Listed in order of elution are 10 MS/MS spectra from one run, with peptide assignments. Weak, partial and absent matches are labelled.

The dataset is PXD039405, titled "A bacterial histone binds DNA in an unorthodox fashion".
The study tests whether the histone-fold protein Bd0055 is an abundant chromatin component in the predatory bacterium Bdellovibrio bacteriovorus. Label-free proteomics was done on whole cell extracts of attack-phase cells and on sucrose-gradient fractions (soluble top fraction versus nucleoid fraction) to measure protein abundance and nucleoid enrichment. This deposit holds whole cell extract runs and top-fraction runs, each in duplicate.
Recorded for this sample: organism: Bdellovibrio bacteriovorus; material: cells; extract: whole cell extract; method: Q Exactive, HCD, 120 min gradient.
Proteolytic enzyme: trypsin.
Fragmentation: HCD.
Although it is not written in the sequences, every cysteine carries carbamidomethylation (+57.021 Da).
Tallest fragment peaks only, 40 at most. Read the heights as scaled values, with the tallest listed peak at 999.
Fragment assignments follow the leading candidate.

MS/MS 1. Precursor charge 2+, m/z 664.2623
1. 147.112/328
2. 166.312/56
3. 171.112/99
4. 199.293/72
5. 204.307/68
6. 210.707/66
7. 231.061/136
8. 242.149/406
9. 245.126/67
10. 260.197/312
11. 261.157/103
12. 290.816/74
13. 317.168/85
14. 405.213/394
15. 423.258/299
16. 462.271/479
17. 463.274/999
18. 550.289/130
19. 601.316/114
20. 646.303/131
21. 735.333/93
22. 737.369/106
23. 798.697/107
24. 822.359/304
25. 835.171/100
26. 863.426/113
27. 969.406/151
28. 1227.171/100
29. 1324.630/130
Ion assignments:
  147.112 y1
  260.197 y2
  735.333 y6
  822.359 y7
  969.406 y8
  231.061 b2
Best match: DDQM(+15.99)SACN(+0.98)EIK (95%)
Protein: Uncharacterized protein (Bd2058, Q6MLF3)

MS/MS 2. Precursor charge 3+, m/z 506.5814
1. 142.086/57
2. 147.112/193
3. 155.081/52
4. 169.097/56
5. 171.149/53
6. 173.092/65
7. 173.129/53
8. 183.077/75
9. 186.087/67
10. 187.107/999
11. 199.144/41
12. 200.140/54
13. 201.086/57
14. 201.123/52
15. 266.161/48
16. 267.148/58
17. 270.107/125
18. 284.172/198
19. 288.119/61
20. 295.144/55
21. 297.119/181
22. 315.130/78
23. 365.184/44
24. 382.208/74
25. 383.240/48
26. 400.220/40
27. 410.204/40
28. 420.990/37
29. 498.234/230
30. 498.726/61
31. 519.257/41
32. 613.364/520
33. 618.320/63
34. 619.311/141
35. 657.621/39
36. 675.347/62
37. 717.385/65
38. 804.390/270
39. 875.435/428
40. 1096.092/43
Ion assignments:
  147.112 y1
  284.172 y2
  383.240 y3
  675.347 y5
  804.390 y6
  875.435 y7
  266.161 y2-H2O
  267.148 y2-NH3
  187.107 a2
  173.092 int. EA-CO
  183.077 int. EA-H2O
  186.087 int. AN
  201.086 int. EA
  297.119 int. EAN-H2O
  315.130 int. EAN
Best match: DVEANIAEYEVHK with an M+1 precursor (99%)
Protein: Mcp protein (mcp, Q6MPC5)

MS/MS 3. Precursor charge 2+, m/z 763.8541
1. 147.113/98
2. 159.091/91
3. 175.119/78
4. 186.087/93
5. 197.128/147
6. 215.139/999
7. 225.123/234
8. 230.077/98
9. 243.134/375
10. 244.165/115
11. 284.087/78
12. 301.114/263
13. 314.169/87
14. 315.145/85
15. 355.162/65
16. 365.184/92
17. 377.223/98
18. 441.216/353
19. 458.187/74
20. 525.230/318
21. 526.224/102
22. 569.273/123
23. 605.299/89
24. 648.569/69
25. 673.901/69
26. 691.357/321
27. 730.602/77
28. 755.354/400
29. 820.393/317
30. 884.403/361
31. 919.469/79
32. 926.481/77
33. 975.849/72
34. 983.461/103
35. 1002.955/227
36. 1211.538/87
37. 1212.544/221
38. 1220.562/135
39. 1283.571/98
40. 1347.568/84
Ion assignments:
  147.113 y1
  441.216 y3
  569.273 y4
  755.354 y5
  884.403 y6
  983.461 y7
  1212.544 y9
  1283.571 y10
  243.134 b2
  314.169 b3
  691.357 y5-CH4SO
  820.393 y6-CH4SO
  919.469 y7-CH4SO
  225.123 b2-H2O
  525.230 b5-H2O
  215.139 a2
  186.087 int. AN
  230.077 int. ND
  301.114 int. AND
  315.145 int. WQ
  458.187 int. NDVE
  159.091 W immonium
Best match: ELANDVEWQM(+15.99)FK with an M+1 precursor (99%)
Protein: Alpha/beta hydrolase (B9G79_17315, A0A1Z3NDP6)

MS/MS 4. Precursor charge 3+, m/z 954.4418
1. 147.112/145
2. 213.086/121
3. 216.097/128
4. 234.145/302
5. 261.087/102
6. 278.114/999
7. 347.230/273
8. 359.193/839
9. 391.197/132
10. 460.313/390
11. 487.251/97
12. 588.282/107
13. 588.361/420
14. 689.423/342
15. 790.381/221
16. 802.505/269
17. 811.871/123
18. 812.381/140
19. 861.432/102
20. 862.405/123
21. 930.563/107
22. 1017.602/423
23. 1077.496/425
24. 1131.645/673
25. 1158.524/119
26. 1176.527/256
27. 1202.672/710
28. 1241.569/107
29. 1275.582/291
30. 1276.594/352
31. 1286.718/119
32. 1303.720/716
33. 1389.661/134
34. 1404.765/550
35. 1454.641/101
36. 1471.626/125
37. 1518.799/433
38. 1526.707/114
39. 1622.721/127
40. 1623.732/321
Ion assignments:
  147.112 y1
  359.193 y3
  487.251 y4
  862.405 y7
  1077.496 y9
  1275.582 b11
  213.086 b2-H2O
  1276.594 b11 isotope
Best match: ETEDGYRPDLVLSGSYNTNNFQPDK with an M+2 precursor (90%)
Protein: Uncharacterized protein (Bd1797, Q6MM47)

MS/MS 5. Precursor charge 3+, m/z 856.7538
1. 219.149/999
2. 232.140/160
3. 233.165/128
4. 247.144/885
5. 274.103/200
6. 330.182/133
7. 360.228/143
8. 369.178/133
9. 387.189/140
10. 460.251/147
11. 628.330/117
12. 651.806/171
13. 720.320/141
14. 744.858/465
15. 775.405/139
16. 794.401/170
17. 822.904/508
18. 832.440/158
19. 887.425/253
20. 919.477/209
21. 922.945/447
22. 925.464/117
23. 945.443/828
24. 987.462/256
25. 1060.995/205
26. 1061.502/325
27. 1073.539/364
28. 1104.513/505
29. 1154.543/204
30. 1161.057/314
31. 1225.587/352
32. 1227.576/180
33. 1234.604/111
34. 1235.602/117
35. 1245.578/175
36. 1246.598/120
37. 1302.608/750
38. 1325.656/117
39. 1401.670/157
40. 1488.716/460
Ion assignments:
  232.140 y2
  460.251 y4
  945.443 y8
  1073.539 y9
  1245.578 y11
  1302.608 y12
  651.806 y12²⁺
  1401.670 y13
  1488.716 y14
  744.858 y14²⁺
  822.904 y16²⁺
  887.425 y17²⁺
  922.945 y18²⁺
  987.462 y19²⁺
  1060.995 y20²⁺
  1104.513 y21²⁺
  1161.057 y22²⁺
  247.144 b2
  360.228 b3
  794.401 b7
  1227.576 y11-H2O
  1225.587 y23-H2O²⁺
  219.149 a2
  1061.502 y20²⁺ isotope
Best match: VFLSFEAEGVSVGGDKPQMEVEGR with an M+1 precursor (99%)
Protein: Uncharacterized protein (Bd3757, Q6MH08)

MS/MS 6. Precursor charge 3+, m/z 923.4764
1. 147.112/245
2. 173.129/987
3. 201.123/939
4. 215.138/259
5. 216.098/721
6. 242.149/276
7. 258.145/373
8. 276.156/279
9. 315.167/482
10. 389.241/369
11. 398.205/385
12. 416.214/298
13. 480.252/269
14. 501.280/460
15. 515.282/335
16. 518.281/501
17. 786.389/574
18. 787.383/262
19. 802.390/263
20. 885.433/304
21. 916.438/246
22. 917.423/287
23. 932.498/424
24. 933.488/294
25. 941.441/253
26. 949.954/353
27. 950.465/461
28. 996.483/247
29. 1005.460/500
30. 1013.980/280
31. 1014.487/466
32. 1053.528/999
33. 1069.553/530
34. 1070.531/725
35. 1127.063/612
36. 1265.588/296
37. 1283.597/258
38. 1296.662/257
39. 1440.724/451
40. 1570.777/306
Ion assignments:
  147.112 y1
  276.156 y2
  389.241 y3
  518.281 y4
  932.498 y8
  1069.553 y9
  1296.662 y11
  1440.724 y13
  885.433 y16²⁺
  949.954 y17²⁺
  1013.980 y18²⁺
  1070.531 y19²⁺
  1127.063 y20²⁺
  201.123 b2
  416.214 b4
  515.282 b5
  258.145 y2-H2O
  941.441 y17-NH3²⁺
  1005.460 y18-NH3²⁺
  398.205 b4-H2O
  173.129 a2
  216.098 int. SQ
  242.149 int. LQ
  315.167 int. SQV
  1014.487 y18²⁺ isotope
Best match: SLSQVLLQEAEEGSNLHSDLVEIEK with an M+1 precursor (99%)
Protein: histidine kinase (B9G79_15325, A0A1Z3NBI7)

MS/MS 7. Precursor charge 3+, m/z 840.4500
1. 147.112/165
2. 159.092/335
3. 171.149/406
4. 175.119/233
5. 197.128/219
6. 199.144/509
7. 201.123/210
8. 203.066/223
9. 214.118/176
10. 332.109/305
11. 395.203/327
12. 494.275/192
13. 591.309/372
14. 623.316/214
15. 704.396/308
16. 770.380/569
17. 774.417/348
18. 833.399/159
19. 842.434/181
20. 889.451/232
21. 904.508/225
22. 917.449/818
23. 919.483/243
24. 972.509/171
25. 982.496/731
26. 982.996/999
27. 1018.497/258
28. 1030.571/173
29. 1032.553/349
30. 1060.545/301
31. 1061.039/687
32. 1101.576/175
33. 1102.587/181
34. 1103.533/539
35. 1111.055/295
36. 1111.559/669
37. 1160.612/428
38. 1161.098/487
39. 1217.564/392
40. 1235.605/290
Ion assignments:
  147.112 y1
  591.309 y5
  704.396 y6
  904.508 y8
  1032.553 y9
  1160.612 y10
  159.092 W immonium
Best match: ATPALM(+15.99)TEWNLLQQSLLSTQQK with an M+2 precursor (65%); ATPALM(+15.99)TEWN(+0.98)LLQQSLLSTQQK with an M+1 precursor (5%)

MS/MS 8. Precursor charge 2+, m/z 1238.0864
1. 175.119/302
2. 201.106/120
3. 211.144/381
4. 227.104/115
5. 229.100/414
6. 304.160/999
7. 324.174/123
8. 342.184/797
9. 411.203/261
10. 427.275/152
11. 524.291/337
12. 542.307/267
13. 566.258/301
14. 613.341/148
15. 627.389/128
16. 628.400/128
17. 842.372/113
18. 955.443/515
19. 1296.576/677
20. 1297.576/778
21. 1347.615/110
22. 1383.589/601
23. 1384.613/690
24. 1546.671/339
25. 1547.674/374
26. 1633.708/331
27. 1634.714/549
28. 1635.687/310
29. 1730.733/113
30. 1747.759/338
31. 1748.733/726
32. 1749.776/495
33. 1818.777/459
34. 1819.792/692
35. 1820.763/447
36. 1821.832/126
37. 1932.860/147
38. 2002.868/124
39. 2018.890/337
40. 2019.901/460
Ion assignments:
  175.119 y1
  304.160 y2
  566.258 y4
  842.372 y6
  955.443 y7
  1296.576 y10
  1383.589 y11
  1546.671 y12
  1633.708 y13
  1747.759 y14
  1818.777 y15
  2018.890 y17
  211.144 b2
  342.184 b3
  542.307 b5
  1730.733 y14-NH3
  324.174 b3-H2O
  524.291 b5-H2O
  201.106 int. PM-CO
  227.104 int. PE
  229.100 int. PM
  613.341 int. PMLSLA
  1297.576 y10 isotope
  1547.674 y12 isotope
  1634.714 y13 isotope
  1819.792 y15 isotope
  2019.901 y17 isotope
Best match: LPMLSLANSYSPEDIFEFDER with an M+2 precursor (95%)
Protein: DNA ligase (ligA, Q6MRL9)

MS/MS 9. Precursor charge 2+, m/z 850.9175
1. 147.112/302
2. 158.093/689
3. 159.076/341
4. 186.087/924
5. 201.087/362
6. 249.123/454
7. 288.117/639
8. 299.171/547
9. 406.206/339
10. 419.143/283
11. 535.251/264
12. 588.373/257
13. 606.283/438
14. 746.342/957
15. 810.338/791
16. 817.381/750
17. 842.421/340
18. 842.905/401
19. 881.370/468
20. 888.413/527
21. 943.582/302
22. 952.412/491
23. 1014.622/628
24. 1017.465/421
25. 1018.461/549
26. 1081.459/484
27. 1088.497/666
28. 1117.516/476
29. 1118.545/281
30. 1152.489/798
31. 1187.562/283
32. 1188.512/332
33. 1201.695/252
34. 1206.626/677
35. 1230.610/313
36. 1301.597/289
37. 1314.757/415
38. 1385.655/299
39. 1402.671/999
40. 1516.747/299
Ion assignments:
  147.112 y1
  1018.461 y9
  1117.516 y10
  1230.610 y11
  1402.671 y13
  186.087 b2
  299.171 b3
  1385.655 y13-NH3
  158.093 a2
Best match: NAIGDIVSMFEANGLK with a sodium ion in place of a proton (+21.982 Da); the site is not settled (40%)

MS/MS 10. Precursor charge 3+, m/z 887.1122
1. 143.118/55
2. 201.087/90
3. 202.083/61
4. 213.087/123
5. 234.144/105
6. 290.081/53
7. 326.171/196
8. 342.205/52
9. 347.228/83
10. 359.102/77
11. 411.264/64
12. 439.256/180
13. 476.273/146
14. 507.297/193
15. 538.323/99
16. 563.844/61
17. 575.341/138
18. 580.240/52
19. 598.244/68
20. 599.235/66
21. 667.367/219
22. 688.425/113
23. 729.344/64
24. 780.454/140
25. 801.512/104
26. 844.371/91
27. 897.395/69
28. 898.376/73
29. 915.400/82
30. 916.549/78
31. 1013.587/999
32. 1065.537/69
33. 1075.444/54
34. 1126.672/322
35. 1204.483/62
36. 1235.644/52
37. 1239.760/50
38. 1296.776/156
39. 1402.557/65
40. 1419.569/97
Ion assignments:
  234.144 y2
  347.228 y3
  476.273 y4
  575.341 y5
  688.425 y6
  801.512 y7
  916.549 y8
  1013.587 y9
  507.297 y9²⁺
  1126.672 y10
  563.844 y10²⁺
  1239.760 y11
  1296.776 y12
  1065.537 y20²⁺
  201.087 b2
  729.344 b7
  844.371 b8
  915.400 b9
  1075.444 b10
  1204.483 b11
  1419.569 b14
  598.244 b6-H2O
  599.235 b6-NH3
  897.395 b9-H2O
  898.376 b9-NH3
  1402.557 b14-NH3
  202.083 int. NS
  213.087 int. PD
  290.081 int. CE
  326.171 int. LPD
  342.205 int. DLL
  439.256 int. ILPD
  538.323 int. PDLLV
  667.367 int. PDLLVE
Best match: EAVDNSLDACESAGILPDLLVEISK with an M+1 precursor (99%)
Protein: Type 2 DNA topoisomerase 6 subunit B (top6B, Q6MJB6)